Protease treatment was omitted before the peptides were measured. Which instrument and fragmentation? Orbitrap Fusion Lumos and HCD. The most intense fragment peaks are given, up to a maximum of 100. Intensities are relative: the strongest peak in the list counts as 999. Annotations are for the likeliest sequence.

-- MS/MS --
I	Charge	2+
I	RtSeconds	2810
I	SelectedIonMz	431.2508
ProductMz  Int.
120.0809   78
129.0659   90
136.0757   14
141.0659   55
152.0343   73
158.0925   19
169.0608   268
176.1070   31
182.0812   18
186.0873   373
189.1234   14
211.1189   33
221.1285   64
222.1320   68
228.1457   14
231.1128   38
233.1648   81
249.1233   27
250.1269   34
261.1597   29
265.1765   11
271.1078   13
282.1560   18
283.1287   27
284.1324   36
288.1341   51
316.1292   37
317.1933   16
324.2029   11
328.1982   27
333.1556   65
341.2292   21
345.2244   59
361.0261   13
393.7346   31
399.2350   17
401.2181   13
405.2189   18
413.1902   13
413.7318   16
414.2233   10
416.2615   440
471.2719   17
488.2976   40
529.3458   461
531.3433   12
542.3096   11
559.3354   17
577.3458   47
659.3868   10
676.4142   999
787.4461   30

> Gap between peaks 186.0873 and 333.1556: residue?
The separation is 147.0683, consistent with phenylalanine (F) at residue mass 147.0684.

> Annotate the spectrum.
mz,ion
120.08,immonium F
158.09,a(2)+
169.06,b(2)-NH3+
186.09,b(2)+
189.12,y(2)+
228.15,internal AR
233.16,internal FI-CO
261.16,internal FI
265.18,y(5)++
316.13,b(3)-NH3+
328.20,y(3)-NH3+
333.16,b(3)+
341.23,internal IAR
345.22,y(3)+
399.24,y(4)-NH3+
416.26,y(4)+
488.30,internal FIAR
529.35,y(5)+
659.39,y(6)-NH3+
676.41,y(6)+
787.45,y(7)-NH3+

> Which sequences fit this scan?
GQFIARAV
ID confidence: 98%

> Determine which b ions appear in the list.
b2 and b3.

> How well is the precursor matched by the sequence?
The deviation from the calculated m/z of 431.2507 is +0.2 ppm.